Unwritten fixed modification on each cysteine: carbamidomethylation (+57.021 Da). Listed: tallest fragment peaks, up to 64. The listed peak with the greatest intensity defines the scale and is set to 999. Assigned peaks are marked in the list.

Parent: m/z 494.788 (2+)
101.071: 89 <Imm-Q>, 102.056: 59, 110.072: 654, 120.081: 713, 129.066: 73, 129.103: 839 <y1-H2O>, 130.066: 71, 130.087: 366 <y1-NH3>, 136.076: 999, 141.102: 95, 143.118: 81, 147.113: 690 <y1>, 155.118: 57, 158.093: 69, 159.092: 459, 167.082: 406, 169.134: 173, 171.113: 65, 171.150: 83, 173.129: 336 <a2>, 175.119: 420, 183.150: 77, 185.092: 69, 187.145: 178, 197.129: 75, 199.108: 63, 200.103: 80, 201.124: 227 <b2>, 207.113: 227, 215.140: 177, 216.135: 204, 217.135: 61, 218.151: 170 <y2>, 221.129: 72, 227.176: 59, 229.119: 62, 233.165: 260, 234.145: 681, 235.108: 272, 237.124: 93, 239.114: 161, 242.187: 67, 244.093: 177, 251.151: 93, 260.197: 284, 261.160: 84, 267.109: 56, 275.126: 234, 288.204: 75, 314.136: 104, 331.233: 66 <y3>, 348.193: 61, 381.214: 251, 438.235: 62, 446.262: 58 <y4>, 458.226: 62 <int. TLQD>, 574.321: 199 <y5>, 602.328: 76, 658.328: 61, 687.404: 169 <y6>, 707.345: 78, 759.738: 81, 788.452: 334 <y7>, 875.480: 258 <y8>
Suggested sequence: LSTLQDIAK 0.99
Modified residues: none | Chemical formula: C43H77N11O15 | Share of listed intensity explained: 30% | Bond coverage: 8 of 8 | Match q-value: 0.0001 | From protein: Nesprin-3 (SYNE3, Q6ZMZ3) | Species: Homo sapiens | Precursor neutral mass: 987.561 Da

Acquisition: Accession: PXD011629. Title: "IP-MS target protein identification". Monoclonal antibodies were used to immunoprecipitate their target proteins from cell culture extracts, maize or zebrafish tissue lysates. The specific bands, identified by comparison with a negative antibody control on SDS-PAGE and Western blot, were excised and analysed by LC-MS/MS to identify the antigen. Sample details: material: SDS-PAGE gel band of immunoprecipitate; treatment: immunoprecipitation with monoclonal antibody; extract: antibody pull-down, in-gel digest. The digestion used trypsin. How were the ions fragmented? By HCD.